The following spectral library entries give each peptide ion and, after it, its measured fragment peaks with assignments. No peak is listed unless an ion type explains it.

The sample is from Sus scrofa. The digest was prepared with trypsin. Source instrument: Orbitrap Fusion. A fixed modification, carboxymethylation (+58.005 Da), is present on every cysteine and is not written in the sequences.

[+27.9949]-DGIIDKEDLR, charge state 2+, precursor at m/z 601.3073
288.205 100 y2
775.398 70 y6
888.483 57 y7
314.137 39 b3
914.414 33 b8
660.372 32 y5
286.142 20 a3
444.746 15 y7++
532.276 14 y4
175.120 12 y1
529.800 10 y9++
488.202 7 internal DKED
330.690 6 y5++
403.233 6 y3
388.204 6 y6++
427.222 6 b4
771.393 5 a7
592.306 4 prec-H2O++
373.174 4 internal DKE
871.461 4 y7-NH3
244.131 4 internal DK
799.390 3 b7
229.119 2 internal ID
757.385 2 y6-H2O
271.178 2 y2-NH3
501.288 2 y8++
870.466 2 y7-H2O
896.407 2 b8-H2O
296.126 2 b3-H2O
158.093 2 y1-NH3
322.177 2 y5-NH3++
201.125 2 internal ID-CO
781.378 2 b7-H2O
Confidence: 90%